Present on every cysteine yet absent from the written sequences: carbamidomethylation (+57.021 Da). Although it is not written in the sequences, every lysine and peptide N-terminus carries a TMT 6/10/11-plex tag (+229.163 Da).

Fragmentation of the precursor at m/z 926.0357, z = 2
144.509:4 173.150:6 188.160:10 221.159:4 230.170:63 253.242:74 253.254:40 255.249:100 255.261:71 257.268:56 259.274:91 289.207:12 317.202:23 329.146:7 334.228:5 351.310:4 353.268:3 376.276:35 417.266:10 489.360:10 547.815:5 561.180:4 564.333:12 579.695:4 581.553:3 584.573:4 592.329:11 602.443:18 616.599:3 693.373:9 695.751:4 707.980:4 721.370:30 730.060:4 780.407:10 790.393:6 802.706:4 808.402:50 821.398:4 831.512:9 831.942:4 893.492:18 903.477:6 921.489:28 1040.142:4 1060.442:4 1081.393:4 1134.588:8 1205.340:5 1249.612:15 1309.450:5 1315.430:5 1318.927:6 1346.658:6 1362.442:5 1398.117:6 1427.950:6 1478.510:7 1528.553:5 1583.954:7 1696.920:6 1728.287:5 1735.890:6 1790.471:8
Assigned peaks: 230.170: tag ion | 289.207: a(1) | 317.202: b(1) | 329.146: internal VND | 376.276: y(1) | 417.266: a(2) | 489.360: y(2) | 564.333: a(3) | 592.329: b(3) | 602.443: y(3) | 693.373: a(4) | 721.370: b(4) | 780.407: a(5) | 790.393: b(5)-H2O | 808.402: b(5) | 831.512: y(5) | 893.492: a(6) | 903.477: b(6)-H2O | 921.489: b(6) | 1134.588: b(8) | 1249.612: b(9)
Ranking: {"SQFESIVNDLIK": "99%"}
PTMs: only the fixed ones | Share of listed intensity explained: 39% | Bond coverage: 10 of 11 | Source protein: Molecular chaperone DnaK (MGAL_10B029984, A0A8B6FW92) | Measured neutral mass: 1850.057 Da | Order not shown by the fragments: Q2-F3

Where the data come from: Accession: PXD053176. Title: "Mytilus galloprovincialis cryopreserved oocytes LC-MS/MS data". Biological source: Mytilus galloprovincialis. Protein digestion was performed with trypsin. Note that the instrument was LTQ Orbitrap Elite.